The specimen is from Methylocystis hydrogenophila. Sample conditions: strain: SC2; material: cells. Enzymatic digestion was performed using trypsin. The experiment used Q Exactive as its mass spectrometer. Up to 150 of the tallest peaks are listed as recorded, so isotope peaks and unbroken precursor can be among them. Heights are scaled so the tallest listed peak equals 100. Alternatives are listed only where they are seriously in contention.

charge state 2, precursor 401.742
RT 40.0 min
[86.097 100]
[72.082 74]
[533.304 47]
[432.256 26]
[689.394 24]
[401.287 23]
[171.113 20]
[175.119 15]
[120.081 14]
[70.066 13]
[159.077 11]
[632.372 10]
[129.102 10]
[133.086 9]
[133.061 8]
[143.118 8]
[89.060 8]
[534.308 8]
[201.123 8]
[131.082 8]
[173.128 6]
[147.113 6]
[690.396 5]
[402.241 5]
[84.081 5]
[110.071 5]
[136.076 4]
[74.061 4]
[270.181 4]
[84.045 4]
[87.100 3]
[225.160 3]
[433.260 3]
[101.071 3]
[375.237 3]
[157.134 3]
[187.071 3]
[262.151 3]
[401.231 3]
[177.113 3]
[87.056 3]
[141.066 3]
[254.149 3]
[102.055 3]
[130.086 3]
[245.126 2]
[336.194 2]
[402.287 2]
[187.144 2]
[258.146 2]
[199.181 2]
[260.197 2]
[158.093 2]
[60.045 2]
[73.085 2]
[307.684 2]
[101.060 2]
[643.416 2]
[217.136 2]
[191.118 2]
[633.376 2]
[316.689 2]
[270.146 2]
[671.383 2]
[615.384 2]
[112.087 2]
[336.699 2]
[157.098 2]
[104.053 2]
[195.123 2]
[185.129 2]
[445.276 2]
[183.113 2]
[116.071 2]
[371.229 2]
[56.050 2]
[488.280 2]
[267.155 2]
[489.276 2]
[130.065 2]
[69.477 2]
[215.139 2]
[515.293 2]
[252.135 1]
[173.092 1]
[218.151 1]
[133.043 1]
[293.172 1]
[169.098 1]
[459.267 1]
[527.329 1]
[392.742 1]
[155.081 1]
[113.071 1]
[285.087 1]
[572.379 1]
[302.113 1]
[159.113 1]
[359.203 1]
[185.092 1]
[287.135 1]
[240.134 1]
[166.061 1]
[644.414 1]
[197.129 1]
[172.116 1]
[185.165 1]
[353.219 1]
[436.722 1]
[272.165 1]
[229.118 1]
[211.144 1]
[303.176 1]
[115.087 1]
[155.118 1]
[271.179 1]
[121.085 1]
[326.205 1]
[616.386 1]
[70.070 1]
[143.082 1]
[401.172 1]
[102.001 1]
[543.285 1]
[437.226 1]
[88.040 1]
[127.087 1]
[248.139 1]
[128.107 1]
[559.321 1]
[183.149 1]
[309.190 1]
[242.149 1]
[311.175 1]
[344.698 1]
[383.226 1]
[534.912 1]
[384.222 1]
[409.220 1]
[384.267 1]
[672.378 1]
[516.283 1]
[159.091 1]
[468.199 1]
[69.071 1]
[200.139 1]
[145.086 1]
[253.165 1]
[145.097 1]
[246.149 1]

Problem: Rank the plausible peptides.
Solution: LGVTGLSR
Posterior probability: 0.99

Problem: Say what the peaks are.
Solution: 60.045 -> immonium S; 72.082 -> immonium V; 73.085 -> immonium V 13C; 74.061 -> immonium T; 86.097 -> immonium L/I; 87.100 -> immonium L/I 13C; 112.087 -> immonium R-NH3; 129.102 -> int(GV-CO); 131.082 -> int(TG-CO); 141.066 -> int(TG-H2O); 143.118 -> a2; 157.098 -> int(GV); 158.093 -> y1-NH3; 159.077 -> int(TG); 171.113 -> b2; 172.116 -> b2 13C; 173.128 -> int(VT-CO); 175.119 -> y1; 183.113 -> int(VT-H2O); 201.123 -> int(VT); 240.134 -> int(GVT-H2O); 245.126 -> y2-NH3; 258.146 -> int(GVT); 262.151 -> y2; 267.155 -> y5 2+; 270.181 -> b3; 307.684 -> y6-H2O 2+; 316.689 -> y6 2+; 336.194 -> y7-H2O 2+; 336.699 -> y7-H2O 2+ 13C; 353.219 -> b4-H2O; 371.229 -> b4; 375.237 -> y3; 432.256 -> y4; 433.260 -> y4 13C; 515.293 -> y5-H2O; 533.304 -> y5; 534.308 -> y5 13C; 632.372 -> y6; 633.376 -> y6 13C; 671.383 -> y7-H2O; 689.394 -> y7; 690.396 -> y7 13C

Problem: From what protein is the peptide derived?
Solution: Amino acid regulated cytosolic protein (LMG27198_12170, A0A9W6LR42, Methylocystis echinoides), residues 41 to 48 (not unique: other genes encoding it, 2).

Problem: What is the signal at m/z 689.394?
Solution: m/z: 689.394 | Ion: y7 | Description: the last 7 residues (GVTGLSR), charge 1+

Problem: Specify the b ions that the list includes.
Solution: b2, b3 and b4.

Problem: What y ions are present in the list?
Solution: y1, y2, y3, y4, y5, y6 and y7.